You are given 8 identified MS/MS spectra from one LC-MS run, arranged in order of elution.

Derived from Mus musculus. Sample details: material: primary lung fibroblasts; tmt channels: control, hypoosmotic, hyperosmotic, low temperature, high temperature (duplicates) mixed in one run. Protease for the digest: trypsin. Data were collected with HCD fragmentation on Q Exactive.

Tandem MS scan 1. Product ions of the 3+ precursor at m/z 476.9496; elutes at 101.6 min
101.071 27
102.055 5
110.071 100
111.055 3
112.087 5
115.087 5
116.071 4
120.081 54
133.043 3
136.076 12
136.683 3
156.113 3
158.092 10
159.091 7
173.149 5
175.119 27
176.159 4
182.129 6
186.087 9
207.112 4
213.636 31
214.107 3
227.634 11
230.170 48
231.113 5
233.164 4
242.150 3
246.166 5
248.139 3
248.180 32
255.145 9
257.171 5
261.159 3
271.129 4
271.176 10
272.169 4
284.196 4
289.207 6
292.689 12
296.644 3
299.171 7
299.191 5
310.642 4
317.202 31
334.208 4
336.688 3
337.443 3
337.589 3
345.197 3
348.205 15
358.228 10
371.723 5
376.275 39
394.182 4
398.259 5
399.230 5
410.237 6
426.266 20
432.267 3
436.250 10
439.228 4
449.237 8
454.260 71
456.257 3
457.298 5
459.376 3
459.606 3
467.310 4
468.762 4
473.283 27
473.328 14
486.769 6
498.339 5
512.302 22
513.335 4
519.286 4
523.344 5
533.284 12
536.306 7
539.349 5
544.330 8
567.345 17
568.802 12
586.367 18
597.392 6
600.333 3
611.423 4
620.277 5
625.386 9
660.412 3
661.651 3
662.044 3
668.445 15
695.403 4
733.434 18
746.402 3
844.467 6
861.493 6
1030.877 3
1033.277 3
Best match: [TMT6plex]-SHLQFLGQLR selected as M+1
Estimated confidence: 99%
Alternatives: none
Annotated peaks: y1+ = 175.119; y4+ = 473.283; y5+ = 586.367; y6+ = 733.434; y7+ = 861.493; b1+ = 317.202; b2+ = 454.260; b2++ = 227.634; b3+ = 567.345; b4+ = 695.403; b4++ = 348.205; y1-NH3+ = 158.092; y2-NH3+ = 271.176; y3-NH3+ = 399.230; y4-NH3+ = 456.257; y7-NH3+ = 844.467; b2-H2O+ = 436.250; a1+ = 289.207; a2+ = 426.266; a3+ = 539.349; int. GQ = 186.087; int. FL-CO = 233.164; int. LQ = 242.150; int. FL = 261.159; int. LGQ = 299.171; imm Q = 101.071; imm H = 110.071; imm R-NH3 = 112.087; imm F = 120.081; whole tag = 230.170

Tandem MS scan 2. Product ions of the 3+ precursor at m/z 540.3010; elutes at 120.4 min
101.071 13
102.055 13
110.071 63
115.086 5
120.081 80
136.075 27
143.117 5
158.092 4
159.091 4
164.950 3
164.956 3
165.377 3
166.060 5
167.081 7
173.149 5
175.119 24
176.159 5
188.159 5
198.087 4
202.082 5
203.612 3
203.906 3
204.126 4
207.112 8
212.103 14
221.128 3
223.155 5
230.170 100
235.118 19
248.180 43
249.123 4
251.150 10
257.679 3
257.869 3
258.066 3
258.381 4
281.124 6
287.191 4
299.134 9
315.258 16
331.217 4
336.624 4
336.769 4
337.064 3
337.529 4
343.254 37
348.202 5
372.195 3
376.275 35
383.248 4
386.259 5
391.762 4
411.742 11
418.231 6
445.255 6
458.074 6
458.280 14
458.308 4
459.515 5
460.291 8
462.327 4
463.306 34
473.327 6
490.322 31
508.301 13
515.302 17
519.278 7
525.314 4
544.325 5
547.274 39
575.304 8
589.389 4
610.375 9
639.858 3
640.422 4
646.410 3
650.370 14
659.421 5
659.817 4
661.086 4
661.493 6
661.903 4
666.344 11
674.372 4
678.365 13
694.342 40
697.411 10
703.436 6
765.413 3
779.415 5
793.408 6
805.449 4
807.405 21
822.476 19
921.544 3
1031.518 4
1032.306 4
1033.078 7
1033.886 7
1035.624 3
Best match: [TMT6plex]-GMEFVQSFSK[TMT6plex] selected as M+1
Estimated confidence: 90%
Alternatives: none
Annotated peaks: y1+ = 376.275; y2+ = 463.306; y3+ = 610.375; y4+ = 697.411; y9++ = 666.344; b1+ = 287.191; b2+ = 418.231; b3+ = 547.274; b4+ = 694.342; b5+ = 793.408; y2-H2O++ = 223.155; a3+ = 519.278; a5+ = 765.413; imm Q = 101.071; imm E = 102.055; imm F = 120.081; whole tag = 230.170

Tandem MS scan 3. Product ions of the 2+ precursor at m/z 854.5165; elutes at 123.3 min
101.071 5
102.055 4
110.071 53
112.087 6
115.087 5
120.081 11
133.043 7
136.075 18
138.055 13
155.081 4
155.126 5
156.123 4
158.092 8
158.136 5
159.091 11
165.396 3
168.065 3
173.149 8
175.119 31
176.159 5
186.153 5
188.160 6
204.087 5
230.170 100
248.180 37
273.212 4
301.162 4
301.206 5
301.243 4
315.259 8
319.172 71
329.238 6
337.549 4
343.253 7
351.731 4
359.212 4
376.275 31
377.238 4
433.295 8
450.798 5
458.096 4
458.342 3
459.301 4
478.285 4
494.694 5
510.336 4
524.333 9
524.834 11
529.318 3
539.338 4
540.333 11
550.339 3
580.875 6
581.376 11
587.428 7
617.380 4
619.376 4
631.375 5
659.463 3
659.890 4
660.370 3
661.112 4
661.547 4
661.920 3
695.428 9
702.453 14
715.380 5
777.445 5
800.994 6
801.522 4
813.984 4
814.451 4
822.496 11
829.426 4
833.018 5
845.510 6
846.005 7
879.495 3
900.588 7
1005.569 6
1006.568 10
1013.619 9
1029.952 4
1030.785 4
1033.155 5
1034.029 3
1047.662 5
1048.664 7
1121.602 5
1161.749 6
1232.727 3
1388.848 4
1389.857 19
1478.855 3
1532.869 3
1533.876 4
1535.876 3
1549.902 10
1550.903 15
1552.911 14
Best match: [TMT6plex]-K[TMT6plex]DVVFLIDGSR selected as M+1
Estimated confidence: 99%
Alternatives: none
Annotated peaks: y1+ = 175.119; y3+ = 319.172; y6+ = 660.370; y9+ = 1005.569; b1+ = 587.428; b2+ = 702.453; b3+ = 801.522; b4+ = 900.588; b5+ = 1047.662; b5++ = 524.333; b6++ = 580.875; b8+ = 1388.848; y1-NH3+ = 158.092; y3-H2O+ = 301.162; imm R-NH3 = 112.087; imm F = 120.081; whole tag = 230.170; b5++ isotope = 524.834; b6++ isotope = 581.376; y9+ isotope = 1006.568; b5+ isotope = 1048.664; b8+ isotope = 1389.857

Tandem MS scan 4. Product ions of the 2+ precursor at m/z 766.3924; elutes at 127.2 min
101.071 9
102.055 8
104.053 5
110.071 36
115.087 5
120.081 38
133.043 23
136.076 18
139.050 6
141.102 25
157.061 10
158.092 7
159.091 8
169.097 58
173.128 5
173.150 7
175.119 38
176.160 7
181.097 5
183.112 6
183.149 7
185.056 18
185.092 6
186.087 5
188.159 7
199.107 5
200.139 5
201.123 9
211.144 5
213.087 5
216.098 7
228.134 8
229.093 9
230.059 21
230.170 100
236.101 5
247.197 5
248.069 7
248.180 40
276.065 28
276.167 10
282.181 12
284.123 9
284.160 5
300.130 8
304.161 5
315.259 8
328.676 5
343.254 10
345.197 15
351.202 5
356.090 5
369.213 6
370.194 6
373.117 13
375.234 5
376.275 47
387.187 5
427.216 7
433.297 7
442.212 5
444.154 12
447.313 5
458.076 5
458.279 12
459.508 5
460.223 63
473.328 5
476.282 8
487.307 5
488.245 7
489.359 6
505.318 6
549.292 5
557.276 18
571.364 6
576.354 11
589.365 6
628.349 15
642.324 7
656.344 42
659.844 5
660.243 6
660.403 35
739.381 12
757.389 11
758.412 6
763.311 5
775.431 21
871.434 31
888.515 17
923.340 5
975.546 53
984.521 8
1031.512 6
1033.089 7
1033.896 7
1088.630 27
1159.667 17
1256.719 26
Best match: C[Carbamidomethyl]DPALSLDAITSLR
Estimated confidence: 99%
Alternatives: none
Annotated peaks: y1+ = 175.119; y3+ = 375.234; y4+ = 476.282; y5+ = 589.365; y6+ = 660.403; y7+ = 775.431; y8+ = 888.515; y9+ = 975.546; y10+ = 1088.630; y11+ = 1159.667; y12+ = 1256.719; b2+ = 276.065; b3+ = 373.117; b4+ = 444.154; y1-NH3+ = 158.092; a1+ = 133.043; a2+ = 248.069; prec-H2O++ = 757.389; int. PAL = 282.181; int. DPA = 284.123; int. PALS = 369.213; int. SLDA = 387.187

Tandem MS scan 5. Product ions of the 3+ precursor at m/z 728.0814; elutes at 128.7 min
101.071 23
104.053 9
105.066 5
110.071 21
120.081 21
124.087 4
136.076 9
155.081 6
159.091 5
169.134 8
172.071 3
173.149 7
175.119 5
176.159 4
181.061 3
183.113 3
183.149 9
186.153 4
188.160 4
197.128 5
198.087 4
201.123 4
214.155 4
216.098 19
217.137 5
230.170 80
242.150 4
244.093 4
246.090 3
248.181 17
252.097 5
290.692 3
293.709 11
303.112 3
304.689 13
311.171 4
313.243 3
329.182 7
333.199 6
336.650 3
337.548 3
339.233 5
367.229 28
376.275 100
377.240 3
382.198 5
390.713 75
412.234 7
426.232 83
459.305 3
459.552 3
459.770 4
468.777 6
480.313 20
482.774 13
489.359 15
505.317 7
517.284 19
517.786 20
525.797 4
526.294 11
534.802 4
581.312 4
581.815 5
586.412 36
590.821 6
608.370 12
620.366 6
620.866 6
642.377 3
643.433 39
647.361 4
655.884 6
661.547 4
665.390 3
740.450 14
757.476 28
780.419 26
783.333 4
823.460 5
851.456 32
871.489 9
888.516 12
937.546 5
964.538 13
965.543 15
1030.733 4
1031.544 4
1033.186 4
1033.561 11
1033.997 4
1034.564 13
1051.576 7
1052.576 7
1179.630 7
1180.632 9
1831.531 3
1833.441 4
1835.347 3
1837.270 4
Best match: [TMT6plex]-HLQGDALSQLMNGPIK[TMT6plex] selected as M+2
Estimated confidence: 99%
Alternatives: none
Annotated peaks: y1+ = 376.275; y2+ = 489.359; y3+ = 586.412; y3++ = 293.709; y4+ = 643.433; y5+ = 757.476; y6+ = 888.516; b1+ = 367.229; b2+ = 480.313; b3+ = 608.370; b3++ = 304.689; b4+ = 665.390; b4++ = 333.199; b5+ = 780.419; b5++ = 390.713; b6+ = 851.456; b6++ = 426.232; b7+ = 964.538; b7++ = 482.774; b8+ = 1051.576; b8++ = 526.294; b9+ = 1179.630; y5-NH3+ = 740.450; y6-NH3+ = 871.489; b5-NH3++ = 382.198; b8-H2O+ = 1033.561; b8-H2O++ = 517.284; b9-H2O++ = 581.312; a1+ = 339.233; a6+ = 823.460; int. GP = 155.081; int. NG = 172.071; int. LS-H2O = 183.113; int. SQ-H2O = 198.087; int. LS = 201.123; int. LQ-CO = 214.155; int. SQ = 216.098; int. LQ = 242.150; int. GDA = 244.093; int. MN = 246.090; int. MNG = 303.112; int. LSQ-H2O = 311.171; int. LSQ = 329.182; imm Q = 101.071; imm M = 104.053; imm H = 110.071; whole tag = 230.170; b8-H2O++ isotope = 517.786; b9-H2O++ isotope = 581.815; b7+ isotope = 965.543; b8-H2O+ isotope = 1034.564; b8+ isotope = 1052.576; b9+ isotope = 1180.632

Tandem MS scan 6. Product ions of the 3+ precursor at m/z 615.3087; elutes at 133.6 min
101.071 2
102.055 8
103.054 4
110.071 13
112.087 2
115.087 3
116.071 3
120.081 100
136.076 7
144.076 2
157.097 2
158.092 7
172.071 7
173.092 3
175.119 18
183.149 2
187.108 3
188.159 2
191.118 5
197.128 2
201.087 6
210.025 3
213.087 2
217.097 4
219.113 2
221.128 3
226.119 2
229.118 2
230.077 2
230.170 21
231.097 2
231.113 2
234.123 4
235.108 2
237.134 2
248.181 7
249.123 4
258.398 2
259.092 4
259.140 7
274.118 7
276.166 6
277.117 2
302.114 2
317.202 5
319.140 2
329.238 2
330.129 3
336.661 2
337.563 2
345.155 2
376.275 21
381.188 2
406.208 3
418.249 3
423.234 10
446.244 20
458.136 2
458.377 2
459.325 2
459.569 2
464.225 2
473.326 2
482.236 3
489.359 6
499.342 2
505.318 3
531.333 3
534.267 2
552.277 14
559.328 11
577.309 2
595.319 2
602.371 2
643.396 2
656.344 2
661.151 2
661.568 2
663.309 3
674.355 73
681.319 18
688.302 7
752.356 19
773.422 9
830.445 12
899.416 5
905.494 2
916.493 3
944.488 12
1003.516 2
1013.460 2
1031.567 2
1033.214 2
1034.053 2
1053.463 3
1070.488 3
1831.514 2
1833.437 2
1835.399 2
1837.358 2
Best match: [TMT6plex]-SELDVGNFAEEFTR selected as M+1
Estimated confidence: 99%
Alternatives: none
Annotated peaks: y1+ = 175.119; y2+ = 276.166; y3+ = 423.234; y4+ = 552.277; y5+ = 681.319; y6+ = 752.356; y7+ = 899.416; y8+ = 1013.460; y9+ = 1070.488; b1+ = 317.202; b2+ = 446.244; b3+ = 559.328; b4+ = 674.355; b5+ = 773.422; b6+ = 830.445; b7+ = 944.488; y1-NH3+ = 158.092; y2-NH3+ = 259.140; y3-NH3+ = 406.208; y4-H2O+ = 534.267; y5-H2O+ = 663.309; y9-NH3+ = 1053.463; b4-H2O+ = 656.344; a2+ = 418.249; a3+ = 531.333; a7+ = 916.493; int. GN-CO = 144.076; int. VG = 157.097; int. GN = 172.071; int. AE-CO = 173.092; int. FA-CO = 191.118; int. AE = 201.087; int. FA = 219.113; int. FT-CO = 221.128; int. LD = 229.118; int. EE-CO = 231.097; int. FT-H2O = 231.113; int. FT = 249.123; int. EE = 259.092; int. EF = 277.117; int. GNF = 319.140; int. AEE = 330.129; imm E = 102.055; imm R-NH3 = 112.087; imm F = 120.081; whole tag = 230.170

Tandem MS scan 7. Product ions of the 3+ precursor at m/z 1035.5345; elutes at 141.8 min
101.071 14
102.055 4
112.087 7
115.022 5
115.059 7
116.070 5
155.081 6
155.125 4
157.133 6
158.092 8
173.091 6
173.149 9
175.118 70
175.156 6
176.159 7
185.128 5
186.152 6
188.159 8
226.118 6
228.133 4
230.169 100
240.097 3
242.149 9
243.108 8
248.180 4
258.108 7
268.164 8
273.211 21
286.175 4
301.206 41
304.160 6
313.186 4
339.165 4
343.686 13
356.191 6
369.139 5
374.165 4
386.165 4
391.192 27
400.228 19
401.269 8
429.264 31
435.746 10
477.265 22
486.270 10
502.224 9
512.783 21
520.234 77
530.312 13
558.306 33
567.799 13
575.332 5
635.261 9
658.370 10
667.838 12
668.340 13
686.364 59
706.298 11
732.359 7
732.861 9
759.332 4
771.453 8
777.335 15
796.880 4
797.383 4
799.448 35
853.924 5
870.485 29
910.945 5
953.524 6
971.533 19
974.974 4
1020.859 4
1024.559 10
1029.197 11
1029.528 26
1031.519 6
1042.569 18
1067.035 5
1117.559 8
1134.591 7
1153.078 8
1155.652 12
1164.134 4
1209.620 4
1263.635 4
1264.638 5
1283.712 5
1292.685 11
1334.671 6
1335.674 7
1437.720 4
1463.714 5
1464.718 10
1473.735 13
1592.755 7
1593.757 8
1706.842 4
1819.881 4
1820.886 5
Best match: [TMT6plex]-AQEQLATALQN[Deamidated]LEEAEK[TMT6plex]AADESER selected as M+1
Estimated confidence: 85%
Alternatives: none
Annotated peaks: y1+ = 175.118; y2+ = 304.160; y3+ = 391.192; y4+ = 520.234; y5+ = 635.261; y6+ = 706.298; y7+ = 777.335; y8+ = 1134.591; y8++ = 567.799; y9+ = 1263.635; y10+ = 1334.671; y10++ = 667.838; y11+ = 1463.714; y11++ = 732.359; y12+ = 1592.755; y12++ = 796.880; y14++ = 910.945; y15++ = 974.974; y17++ = 1067.035; y18++ = 1117.559; y19++ = 1153.078; y20++ = 1209.620; b1+ = 301.206; b2+ = 429.264; b3+ = 558.306; b4+ = 686.364; b5+ = 799.448; b6+ = 870.485; b7+ = 971.533; b8+ = 1042.569; b9+ = 1155.652; b10+ = 1283.712; b17++ = 1164.134; b20++ = 1292.685; y1-NH3+ = 158.092; y3-NH3+ = 374.165; y4-H2O+ = 502.224; y21-H2O++ = 1264.638; b7-H2O+ = 953.524; b8-H2O+ = 1024.559; a1+ = 273.211; a2+ = 401.269; a3+ = 530.312; a4+ = 658.370; a5+ = 771.453; prec-H2O+++ = 1029.197; prec-NH3+++ = 1029.528; int. AT-H2O = 155.081; int. LA-CO = 157.133; int. AT = 173.091; int. LA = 185.128; int. QE-H2O = 240.097; int. QL = 242.149; int. QE = 258.108; int. LAT-H2O = 268.164; int. LAT = 286.175; int. QLA = 313.186; int. QEQ = 386.165; imm Q = 101.071; imm E = 102.055; imm R-NH3 = 112.087; whole tag = 230.169; y10++ isotope = 668.340; y11++ isotope = 732.861; y12++ isotope = 797.383; y10+ isotope = 1335.674; y11+ isotope = 1464.718; y12+ isotope = 1593.757

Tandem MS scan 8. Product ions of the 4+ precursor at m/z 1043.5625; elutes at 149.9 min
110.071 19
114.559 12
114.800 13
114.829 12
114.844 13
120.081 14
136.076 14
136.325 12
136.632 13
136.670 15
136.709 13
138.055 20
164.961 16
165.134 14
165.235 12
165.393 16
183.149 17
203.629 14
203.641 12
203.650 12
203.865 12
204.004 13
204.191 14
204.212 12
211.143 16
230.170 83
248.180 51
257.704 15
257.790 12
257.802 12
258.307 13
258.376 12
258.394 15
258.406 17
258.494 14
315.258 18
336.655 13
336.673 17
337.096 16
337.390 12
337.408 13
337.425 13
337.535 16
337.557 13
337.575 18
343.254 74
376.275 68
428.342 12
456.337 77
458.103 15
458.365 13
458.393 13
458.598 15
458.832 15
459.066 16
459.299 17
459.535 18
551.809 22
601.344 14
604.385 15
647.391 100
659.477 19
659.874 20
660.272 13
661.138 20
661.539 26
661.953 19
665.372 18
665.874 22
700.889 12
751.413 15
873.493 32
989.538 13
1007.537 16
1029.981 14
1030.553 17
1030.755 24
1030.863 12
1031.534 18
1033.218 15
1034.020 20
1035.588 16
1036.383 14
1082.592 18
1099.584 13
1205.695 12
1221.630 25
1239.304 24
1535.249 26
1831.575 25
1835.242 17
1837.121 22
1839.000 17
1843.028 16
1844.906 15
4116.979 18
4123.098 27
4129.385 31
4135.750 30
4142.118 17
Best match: [TMT6plex]-LLPETPSDPFAIWQITDRDYRPQVGVIADPSSK[TMT6plex] selected as M+1
Estimated confidence: 90%
Alternatives: none
Annotated peaks: y1+ = 376.275; y4+ = 647.391; y14++ = 873.493; b1+ = 343.254; b2+ = 456.337; b8+ = 1082.592; a1+ = 315.258; a2+ = 428.342; imm F = 120.081; imm Y = 136.076; whole tag = 230.170